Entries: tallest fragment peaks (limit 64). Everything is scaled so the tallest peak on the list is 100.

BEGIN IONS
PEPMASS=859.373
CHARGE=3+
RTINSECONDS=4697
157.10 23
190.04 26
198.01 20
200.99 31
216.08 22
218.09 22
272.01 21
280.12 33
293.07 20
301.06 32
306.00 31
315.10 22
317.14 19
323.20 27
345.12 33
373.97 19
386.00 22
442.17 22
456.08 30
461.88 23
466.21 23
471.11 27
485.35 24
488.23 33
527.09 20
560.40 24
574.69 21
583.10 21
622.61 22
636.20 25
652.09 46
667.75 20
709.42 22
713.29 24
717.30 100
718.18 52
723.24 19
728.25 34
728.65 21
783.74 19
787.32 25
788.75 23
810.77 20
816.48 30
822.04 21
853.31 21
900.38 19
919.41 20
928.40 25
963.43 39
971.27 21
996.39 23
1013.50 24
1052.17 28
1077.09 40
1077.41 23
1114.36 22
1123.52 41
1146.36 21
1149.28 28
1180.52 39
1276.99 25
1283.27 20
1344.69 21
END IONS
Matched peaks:
* 488.23 = y4
* 717.30 = y7 +GTA
* 816.48 = y8 +V
* 963.43 = y9 +F
* 1123.52 = y10 +C[+57.0215]
* 1180.52 = y11 +G
* 1283.27 = b11
* 157.10 = y1-H2O
* 280.12 = a2 or y5++
* 853.31 = parent-H2O+++
* 718.18 = y7 13C
Top hit: C[+57.0215]FGPSIC[+57.0215]C[+57.0215]GDELGC[+57.0215]FVGTAEALR - probable
Bond coverage: 7 of 22; Neutral mass: 2575.097 Da; Stretches of unproven order: C1-E11, G17-A19, E20-R23

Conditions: Digestion protease: trypsin. Spectra were acquired by HCD fragmentation. Fragment masses are of low resolution, good to about 0.5 m/z.